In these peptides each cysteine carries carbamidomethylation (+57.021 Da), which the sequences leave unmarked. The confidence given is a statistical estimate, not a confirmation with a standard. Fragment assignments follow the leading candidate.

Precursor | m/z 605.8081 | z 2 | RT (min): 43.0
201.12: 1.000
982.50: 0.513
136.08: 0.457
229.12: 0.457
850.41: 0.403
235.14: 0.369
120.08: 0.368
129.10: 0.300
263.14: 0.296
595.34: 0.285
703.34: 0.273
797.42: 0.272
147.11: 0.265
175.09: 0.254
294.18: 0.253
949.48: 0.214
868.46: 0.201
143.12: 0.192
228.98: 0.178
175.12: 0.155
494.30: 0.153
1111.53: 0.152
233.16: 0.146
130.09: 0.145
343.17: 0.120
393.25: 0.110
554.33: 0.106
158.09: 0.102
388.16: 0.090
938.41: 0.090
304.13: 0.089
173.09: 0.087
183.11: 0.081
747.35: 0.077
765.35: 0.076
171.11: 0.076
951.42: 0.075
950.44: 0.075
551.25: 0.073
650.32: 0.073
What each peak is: 147.11: y1 +K; 294.18: y2 +F; 393.25: y3 +V; 494.30: y4 +T; 595.34: y5 +T; 797.42: y6 +W[Oxidation]; 868.46: y7 +A; 982.50: y8 +N; 1111.53: y9 +E; 229.12: b2 +VE; 343.17: b3 +N; 129.10: y1-H2O; 130.09: y1-NH3; 201.12: a2; 304.13: internal W[Oxidation]T; 388.16: internal NAW[Oxidation]; 120.08: imm F
Candidates:
1. VENAW[Oxidation]TTVFK: 0.90
Modified residues: oxidation on W5; Precursor error: -1.1 ppm; Bonds covered: 9 of 9; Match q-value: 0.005

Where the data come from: Recorded for this sample: organism: Metallosphaera javensis; material: whole cells; treatment: none (host monoculture). For digestion, trypsin was used. Instrument used: Orbitrap Exploris 480. Fragmentation used: HCD.